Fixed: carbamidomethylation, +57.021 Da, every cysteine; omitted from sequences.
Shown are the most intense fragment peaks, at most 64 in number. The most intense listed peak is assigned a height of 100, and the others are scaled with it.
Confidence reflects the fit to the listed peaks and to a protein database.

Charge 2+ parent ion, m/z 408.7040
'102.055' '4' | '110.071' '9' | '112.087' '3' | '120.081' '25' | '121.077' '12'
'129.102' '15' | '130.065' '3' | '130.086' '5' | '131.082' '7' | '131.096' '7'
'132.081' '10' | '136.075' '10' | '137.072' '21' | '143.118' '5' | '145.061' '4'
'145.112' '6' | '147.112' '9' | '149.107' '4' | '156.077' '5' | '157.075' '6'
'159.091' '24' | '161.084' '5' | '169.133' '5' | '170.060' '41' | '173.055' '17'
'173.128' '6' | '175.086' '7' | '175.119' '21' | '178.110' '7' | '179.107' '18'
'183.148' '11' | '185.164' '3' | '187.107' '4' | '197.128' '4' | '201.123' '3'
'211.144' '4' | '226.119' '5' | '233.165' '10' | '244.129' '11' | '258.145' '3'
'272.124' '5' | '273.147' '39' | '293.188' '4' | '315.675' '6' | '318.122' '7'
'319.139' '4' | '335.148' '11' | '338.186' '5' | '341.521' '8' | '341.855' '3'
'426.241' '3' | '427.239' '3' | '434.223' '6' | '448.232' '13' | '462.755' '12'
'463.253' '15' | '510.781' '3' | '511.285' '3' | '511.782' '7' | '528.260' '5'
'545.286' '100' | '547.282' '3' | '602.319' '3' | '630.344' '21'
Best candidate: DGVPICR
Assignment confidence: 98%
Close rivals: none close
Modified residues: only the fixed ones
Formula: C33H57N11O11S
Precursor error: -3.1 ppm
Explained intensity: 35%
Cleavages seen: 5 of 6
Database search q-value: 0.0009
Measured neutral mass: 815.393 Da
Order not fixed by the main ion series: D1-G2
Interpreted peaks: imm(R-NH3) = 112.09; a2 = 145.06; b2 = 173.06; y1 = 175.12; a3 = 244.13; b3 = 272.12; y4++ = 273.15; y2-NH3 = 318.12; y2 = 335.15; y3 = 448.23; y4-NH3 = 528.26; y4 = 545.29

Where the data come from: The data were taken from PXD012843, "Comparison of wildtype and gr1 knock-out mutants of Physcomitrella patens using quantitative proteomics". The specimen is from Physcomitrium patens. 15N metabolic labelling of protonema, mill homogenisation, SDS extraction, FASP tryptic digestion; nanoLC C18 50 cm gradient on Q Exactive Plus, positive mode, top-12 HCD data-dependent acquisition. Conditions of this sample: material: protonema; treatment: high light; time: 1 h; mixed genotypes: wild type background (plastid roGFP2 sensor line) and gr1 knockout. Enzyme used for proteolysis: trypsin. Fragment ions were generated by HCD.